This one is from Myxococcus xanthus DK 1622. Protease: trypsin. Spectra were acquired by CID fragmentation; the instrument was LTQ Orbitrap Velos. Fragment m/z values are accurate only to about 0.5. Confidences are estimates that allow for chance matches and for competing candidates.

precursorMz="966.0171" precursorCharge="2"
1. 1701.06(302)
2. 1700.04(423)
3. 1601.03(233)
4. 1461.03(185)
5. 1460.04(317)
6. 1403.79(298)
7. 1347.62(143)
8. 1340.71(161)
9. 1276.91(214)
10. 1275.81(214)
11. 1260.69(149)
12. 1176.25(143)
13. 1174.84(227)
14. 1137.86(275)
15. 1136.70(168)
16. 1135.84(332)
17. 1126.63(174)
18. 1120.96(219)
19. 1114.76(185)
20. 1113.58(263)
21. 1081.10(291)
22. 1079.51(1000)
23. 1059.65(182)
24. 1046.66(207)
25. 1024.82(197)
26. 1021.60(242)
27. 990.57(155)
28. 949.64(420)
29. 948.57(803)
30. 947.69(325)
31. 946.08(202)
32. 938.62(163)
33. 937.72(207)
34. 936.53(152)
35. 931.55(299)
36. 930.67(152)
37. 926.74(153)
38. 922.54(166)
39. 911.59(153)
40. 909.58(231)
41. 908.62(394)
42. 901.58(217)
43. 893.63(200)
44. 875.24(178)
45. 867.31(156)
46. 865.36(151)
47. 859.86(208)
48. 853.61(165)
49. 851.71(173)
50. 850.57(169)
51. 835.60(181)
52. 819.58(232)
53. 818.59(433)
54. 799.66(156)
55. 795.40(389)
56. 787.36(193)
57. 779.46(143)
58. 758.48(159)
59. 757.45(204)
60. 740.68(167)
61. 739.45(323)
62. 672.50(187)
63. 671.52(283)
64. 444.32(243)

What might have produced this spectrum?
ADVELGATDQLFNLLVGR, 99%

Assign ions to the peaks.
y4 at 444.32; y6 +NL at 671.52; y7 +F at 818.59; y8 +L at 931.55; y9 +Q at 1059.65; y10 +D at 1174.84; y11 +T at 1275.81; y13 +GA at 1403.79; y17^2+ at 930.67; b8 at 757.45; b11 +DQL at 1113.58; b12 +F at 1260.69; b15 +NLL at 1601.03; b16 +V at 1700.04; b8-18 at 739.45; y7 13C at 819.58; b11 13C at 1114.76; y11 13C at 1276.91; b16 13C at 1701.06